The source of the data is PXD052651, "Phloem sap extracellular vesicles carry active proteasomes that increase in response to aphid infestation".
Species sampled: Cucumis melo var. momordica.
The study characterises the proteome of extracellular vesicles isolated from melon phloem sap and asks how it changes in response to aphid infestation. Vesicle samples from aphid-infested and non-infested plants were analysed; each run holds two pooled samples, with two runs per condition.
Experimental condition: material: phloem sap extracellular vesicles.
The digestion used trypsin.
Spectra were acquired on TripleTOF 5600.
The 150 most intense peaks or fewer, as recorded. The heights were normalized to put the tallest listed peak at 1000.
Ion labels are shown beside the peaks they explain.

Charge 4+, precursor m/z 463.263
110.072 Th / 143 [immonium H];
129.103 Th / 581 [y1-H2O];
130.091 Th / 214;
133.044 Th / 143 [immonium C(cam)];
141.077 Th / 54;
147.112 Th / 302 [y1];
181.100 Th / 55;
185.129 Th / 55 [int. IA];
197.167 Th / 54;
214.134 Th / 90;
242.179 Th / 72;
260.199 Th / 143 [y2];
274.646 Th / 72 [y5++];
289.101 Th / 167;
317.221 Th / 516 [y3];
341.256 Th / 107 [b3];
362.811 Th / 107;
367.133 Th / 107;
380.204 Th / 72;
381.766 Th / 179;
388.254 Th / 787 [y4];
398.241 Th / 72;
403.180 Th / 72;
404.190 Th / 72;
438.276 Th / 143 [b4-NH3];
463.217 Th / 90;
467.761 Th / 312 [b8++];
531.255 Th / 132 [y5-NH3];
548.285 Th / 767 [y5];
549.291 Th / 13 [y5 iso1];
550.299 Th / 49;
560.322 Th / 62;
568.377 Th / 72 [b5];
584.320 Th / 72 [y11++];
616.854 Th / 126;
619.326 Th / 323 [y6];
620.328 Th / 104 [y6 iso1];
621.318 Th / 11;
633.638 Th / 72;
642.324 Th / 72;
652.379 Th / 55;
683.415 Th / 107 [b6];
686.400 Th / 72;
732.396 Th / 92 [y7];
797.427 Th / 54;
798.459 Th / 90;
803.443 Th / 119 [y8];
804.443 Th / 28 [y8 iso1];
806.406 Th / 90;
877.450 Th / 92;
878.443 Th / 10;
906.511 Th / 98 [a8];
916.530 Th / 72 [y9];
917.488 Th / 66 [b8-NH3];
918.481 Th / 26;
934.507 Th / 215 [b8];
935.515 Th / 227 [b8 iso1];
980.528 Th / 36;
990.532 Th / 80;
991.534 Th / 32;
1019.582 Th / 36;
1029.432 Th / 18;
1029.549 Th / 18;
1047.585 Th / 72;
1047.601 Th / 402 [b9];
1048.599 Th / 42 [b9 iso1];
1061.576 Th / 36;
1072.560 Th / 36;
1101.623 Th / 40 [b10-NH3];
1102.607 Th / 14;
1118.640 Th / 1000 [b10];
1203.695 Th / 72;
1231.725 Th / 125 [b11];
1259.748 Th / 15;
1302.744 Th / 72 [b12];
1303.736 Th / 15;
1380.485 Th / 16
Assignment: KIVNLDNHIALAC[+57.0215]AGLK
Estimated confidence: 0.99
Molecular formula: C81H140N24O23S
Monoisotopic mass: 1849.0244 Da
Matched intensity: 72%
Bond coverage: 12 of 16
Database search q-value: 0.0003
Protein: Proteasome subunit alpha type (E5676_scaffold255G001160, A0A5A7SKK4)
Protein's organism: Cucumis melo
Neutral mass: 1849.023 Da
Stretches of unproven order: K1-V3, N4-L5, N7-H8